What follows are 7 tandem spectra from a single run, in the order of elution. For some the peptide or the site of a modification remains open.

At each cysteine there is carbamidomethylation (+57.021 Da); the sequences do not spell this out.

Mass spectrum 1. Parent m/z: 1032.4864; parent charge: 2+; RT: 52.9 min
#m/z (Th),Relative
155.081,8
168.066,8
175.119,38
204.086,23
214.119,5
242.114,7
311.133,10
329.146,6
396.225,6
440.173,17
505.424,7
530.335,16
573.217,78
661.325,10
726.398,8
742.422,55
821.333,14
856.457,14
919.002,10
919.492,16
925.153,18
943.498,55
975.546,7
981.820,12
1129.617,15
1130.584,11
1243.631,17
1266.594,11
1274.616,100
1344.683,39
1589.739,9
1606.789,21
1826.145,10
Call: [Delta:H(2)C(2)]-AGSSEDFTNSVSNPDNIKR (probable, 90%)
Share of listed intensity explained: 60%
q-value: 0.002
Order not fixed by the main ion series: A1-G2, N9-V11, P14-D15, N16-K18
Identified fragments: 175.119: y1, 530.335: y4, 742.422: y6, 856.457: y7, 943.498: y8, 1243.631: y11, 1344.683: y12, 1606.789: y14, 155.081: b2, 242.114: b3, 329.146: b4, 573.217: b6, 821.333: b8, 1589.739: y14-NH3, 311.133: b4-H2O, 440.173: b5-H2O, 214.119: a3

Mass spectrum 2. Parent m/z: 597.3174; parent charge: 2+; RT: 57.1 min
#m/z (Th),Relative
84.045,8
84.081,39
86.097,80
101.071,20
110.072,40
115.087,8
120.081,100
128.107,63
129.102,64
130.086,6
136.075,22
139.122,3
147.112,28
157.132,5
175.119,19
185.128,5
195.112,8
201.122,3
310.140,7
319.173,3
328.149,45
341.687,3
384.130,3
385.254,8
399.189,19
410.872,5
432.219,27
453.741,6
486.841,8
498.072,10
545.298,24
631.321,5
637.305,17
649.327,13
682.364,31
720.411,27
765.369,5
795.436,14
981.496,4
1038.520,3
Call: [Acetyl]-IGDALHIGGGNK (probable, 90%)
Elemental formula: C51H84N16O17
Share of listed intensity explained: 65%
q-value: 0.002
Order not fixed by the main ion series: G8-N11
Identified fragments: 147.112: y1, 432.219: y5, 545.298: y6, 682.364: y7, 341.687: y7++, 795.436: y8, 981.496: y10, 1038.520: y11, 328.149: b3, 399.189: b4, 649.327: b6, 129.102: y1-H2O, 130.086: y1-NH3, 195.112: b2-H2O, 310.140: b3-H2O, 631.321: b6-H2O, 128.107: a1, 185.128: a2, 84.081: imm. K-NH3, 86.097: imm. L/I, 110.072: imm. H

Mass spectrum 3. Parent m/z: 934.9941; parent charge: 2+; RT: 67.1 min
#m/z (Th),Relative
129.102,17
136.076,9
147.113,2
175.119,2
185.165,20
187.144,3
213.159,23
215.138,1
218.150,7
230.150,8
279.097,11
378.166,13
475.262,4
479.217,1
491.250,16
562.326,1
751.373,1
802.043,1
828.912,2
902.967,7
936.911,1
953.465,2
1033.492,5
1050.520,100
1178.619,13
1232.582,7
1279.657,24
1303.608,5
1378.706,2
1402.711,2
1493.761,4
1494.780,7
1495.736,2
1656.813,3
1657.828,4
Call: LVYDVTKPTTFENVSR (secure, 99%)
Elemental formula: C84H133N21O27
Share of listed intensity explained: 80%
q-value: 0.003
Peptide ends: one end was not made by the enzyme
Order not fixed by the main ion series: L1-V2, F11-E12, N13-S15
Identified fragments: 175.119: y1, 475.262: y4, 751.373: y6, 953.465: y8, 1050.520: y9, 1178.619: y10, 1279.657: y11, 1493.761: y13, 1656.813: y14, 828.912: y14++, 213.159: b2, 491.250: b4, 1033.492: y9-NH3, 185.165: a2, 230.150: internal TK, 279.097: internal YD, 378.166: internal VYD, 479.217: internal YDVT, 136.076: imm. Y, 1657.828: y14 isotope

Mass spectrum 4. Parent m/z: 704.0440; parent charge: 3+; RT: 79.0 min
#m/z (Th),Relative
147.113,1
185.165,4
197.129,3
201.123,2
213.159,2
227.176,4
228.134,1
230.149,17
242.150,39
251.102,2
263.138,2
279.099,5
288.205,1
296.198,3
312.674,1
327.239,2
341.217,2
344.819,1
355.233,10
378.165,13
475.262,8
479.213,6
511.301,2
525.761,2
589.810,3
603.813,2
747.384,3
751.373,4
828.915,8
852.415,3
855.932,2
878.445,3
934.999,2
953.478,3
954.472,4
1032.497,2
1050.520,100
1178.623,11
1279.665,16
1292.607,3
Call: GALLVYDVTKPTTFENVSR (secure, 99%)
Elemental formula: C95H152N24O30
Share of listed intensity explained: 91%
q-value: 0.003
Peptide ends: one end was not made by the enzyme
Order not fixed by the main ion series: G1-L3, D7-V8, F14-E15, N16-R19
Identified fragments: 475.262: y4, 751.373: y6, 852.415: y7, 953.478: y8, 1050.520: y9, 525.761: y9++, 1178.623: y10, 589.810: y10++, 1279.665: y11, 747.384: y13++, 828.915: y14++, 878.445: y15++, 934.999: y16++, 242.150: b3, 355.233: b4, 1032.497: y9-H2O, 327.239: a4, 185.165: internal LV-CO, 201.123: internal VT, 213.159: internal LV, 227.176: internal LL, 230.149: internal TK, 251.102: internal YD-CO, 263.138: internal VY, 279.099: internal YD, 378.165: internal VYD, 479.213: internal YDVT

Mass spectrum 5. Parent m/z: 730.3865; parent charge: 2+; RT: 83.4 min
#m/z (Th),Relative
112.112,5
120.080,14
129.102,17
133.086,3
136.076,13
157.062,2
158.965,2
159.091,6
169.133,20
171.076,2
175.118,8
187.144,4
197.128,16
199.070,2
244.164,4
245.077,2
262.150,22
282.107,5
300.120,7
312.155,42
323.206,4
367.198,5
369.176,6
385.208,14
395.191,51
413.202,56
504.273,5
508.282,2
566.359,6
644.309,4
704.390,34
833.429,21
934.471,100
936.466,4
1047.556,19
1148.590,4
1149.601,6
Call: [Delta:H(2)C(2)]-LGDTITESLLESR (probable, 90%)
Share of listed intensity explained: 79%
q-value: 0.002
Order not fixed by the main ion series: L1-G2, S8-L9, L10-E11
Identified fragments: 175.118: y1, 262.150: y2, 504.273: y4, 704.390: y6, 833.429: y7, 934.471: y8, 1047.556: y9, 1148.590: y10, 197.128: b2, 312.155: b3, 413.202: b4, 395.191: b4-H2O, 508.282: b5-H2O, 112.112: a1, 169.133: a2, 385.208: a4, 1149.601: y10 isotope

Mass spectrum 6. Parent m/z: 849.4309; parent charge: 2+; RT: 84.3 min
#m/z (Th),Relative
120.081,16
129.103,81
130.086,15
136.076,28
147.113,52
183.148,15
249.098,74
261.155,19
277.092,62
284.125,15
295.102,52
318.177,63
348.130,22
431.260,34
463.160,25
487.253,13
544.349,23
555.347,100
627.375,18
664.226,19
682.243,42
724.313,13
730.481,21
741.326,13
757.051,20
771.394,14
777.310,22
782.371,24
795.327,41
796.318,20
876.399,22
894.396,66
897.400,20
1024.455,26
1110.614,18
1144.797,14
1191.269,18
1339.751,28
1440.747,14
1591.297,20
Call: [Acetyl]-DHADSNIVIM[Oxidation]LIGNK (probable, 85%)
Elemental formula: C72H120N20O25S
Share of listed intensity explained: 54%
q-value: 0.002
Order not fixed by the main ion series: D1-H2, A3-N6, I9-M10
Identified fragments: 147.113: y1, 261.155: y2, 318.177: y3, 431.260: y4, 544.349: y5, 295.102: b2, 682.243: b6, 795.327: b7, 894.396: b8, 129.103: y1-H2O, 130.086: y1-NH3, 1339.751: y13-CH4SO, 277.092: b2-H2O, 348.130: b3-H2O, 463.160: b4-H2O, 664.226: b6-H2O, 777.310: b7-H2O

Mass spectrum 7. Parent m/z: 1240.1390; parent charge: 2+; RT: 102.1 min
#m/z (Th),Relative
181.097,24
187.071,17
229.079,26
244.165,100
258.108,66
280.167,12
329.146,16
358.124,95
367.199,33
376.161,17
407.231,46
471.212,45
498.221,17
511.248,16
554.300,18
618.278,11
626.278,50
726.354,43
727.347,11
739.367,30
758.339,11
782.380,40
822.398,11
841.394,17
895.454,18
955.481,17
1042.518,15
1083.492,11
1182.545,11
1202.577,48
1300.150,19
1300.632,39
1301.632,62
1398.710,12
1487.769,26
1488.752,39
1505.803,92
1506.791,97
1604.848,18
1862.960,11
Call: [Acetyl]-GEELFTGVVPILVELDGDVNGHK (outside chance, 35%)
Identified fragments: 554.300: y5, 726.354: y7, 841.394: y8, 1083.492: y10, 1505.803: y14, 1604.848: y15, 229.079: b2, 358.124: b3, 471.212: b4, 618.278: b5, 1487.769: y14-H2O, 1488.752: y14-NH3, 758.339: b7-H2O, 329.146: internal DVN

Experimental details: Material from Arabidopsis thaliana was analysed. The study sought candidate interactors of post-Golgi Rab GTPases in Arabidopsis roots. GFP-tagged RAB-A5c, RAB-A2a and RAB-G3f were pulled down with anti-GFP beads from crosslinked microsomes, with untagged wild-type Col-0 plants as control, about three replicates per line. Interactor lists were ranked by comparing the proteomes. Recorded for this sample: strain: Col-0; material: roots; treatment: naphthyl acetic acid; dose: 5 µM; time: 3 days after treatment (17 days growth); medium: 0.3x Murashige and Skoog, 1% sucrose, liquid; extract: anti-GFP co-immunoprecipitation of crosslinked microsomes. The protease here was trypsin. Instrument | Q Exactive.